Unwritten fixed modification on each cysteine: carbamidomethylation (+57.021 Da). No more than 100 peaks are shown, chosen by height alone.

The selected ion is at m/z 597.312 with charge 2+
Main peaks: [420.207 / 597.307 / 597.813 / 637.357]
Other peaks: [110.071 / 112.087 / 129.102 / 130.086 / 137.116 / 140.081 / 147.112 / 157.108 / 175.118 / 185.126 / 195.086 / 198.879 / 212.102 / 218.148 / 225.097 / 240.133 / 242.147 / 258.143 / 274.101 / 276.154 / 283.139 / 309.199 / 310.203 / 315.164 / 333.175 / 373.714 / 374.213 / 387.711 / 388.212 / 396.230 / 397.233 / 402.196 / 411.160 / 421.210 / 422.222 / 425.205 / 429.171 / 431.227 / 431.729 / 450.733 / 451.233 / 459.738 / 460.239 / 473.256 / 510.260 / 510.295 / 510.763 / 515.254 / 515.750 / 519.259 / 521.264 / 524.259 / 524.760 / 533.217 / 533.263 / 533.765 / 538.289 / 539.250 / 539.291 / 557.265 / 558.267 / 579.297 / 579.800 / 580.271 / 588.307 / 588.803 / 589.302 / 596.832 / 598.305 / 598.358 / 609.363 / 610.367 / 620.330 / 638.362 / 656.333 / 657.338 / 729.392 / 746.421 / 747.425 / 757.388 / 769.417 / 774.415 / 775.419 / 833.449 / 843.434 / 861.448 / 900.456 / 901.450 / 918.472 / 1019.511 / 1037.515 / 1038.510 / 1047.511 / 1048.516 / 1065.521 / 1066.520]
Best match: RHMIVHSGEK
Est. probability: 0.99
Other contenders: none close
PTMs: none | Calculated mass: 1192.6135 Da | Explained intensity: 80% | Cleavages seen: 9 of 9 | From protein: Zinc finger protein 64 (ZFP64, Q9NTW7) | Observed mass: 1192.609 Da | Order taken from the database: none
Peak assignments:
- 147.112: y1
- 276.154: y2
- 333.175: y3
- 420.207: y4
- 557.265: y5
- 656.333: y6
- 769.417: y7
- 900.456: y8
- 450.733: y8 2+
- 1037.515: y9
- 519.259: y9 2+
- 425.205: b3
- 538.289: b4
- 637.357: b5
- 774.415: b6
- 387.711: b6 2+
- 861.448: b7
- 431.227: b7 2+
- 918.472: b8
- 459.738: b8 2+
- 1047.511: b9
- 524.259: b9 2+
- 129.102: y1-H2O
- 130.086: y1-NH3
- 258.143: y2-H2O
- 315.164: y3-H2O
- 402.196: y4-H2O
- 539.250: y5-H2O
- 1019.511: y9-H2O
- 510.260: y9-H2O 2+
- 521.264: b4-NH3
- 620.330: b5-NH3
- 757.388: b6-NH3
- 843.434: b7-H2O
- 422.222: b7-H2O 2+
- 515.254: b9-H2O 2+
- 510.295: a4
- 609.363: a5
- 746.421: a6
- 833.449: a7
- 588.307: precursor-H2O 2+
- 597.307: precursor 2+
- 225.097: int(HS)
- 274.101: int(SGE)
- 411.160: int(HSGE)
- 110.071: H immonium
- 112.087: R-NH3 immonium
- 388.212: b6 2+ 13C
- 421.210: y4 13C
- 431.729: b7 2+ 13C
- 451.233: y8 2+ 13C
- 460.239: b8 2+ 13C
- 510.763: y9-H2O 2+ 13C
- 524.760: b9 2+ 13C
- 539.291: b4 13C
- 558.267: y5 13C
- 588.803: precursor-H2O 2+ 13C
- 589.302: precursor-H2O 2+ 13C2
- 597.813: precursor 2+ 13C
- 610.367: a5 13C
- 638.362: b5 13C
- 657.338: y6 13C
- 747.425: a6 13C
- 775.419: b6 13C
- 1038.510: y9 13C
- 1048.516: b9 13C

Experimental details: Sample: Homo sapiens. The sample: strain: HEK293; material: cells; extract: total proteome; method: SILAC labelling; fraction: 13. Enzyme: trypsin. Frag. method: HCD.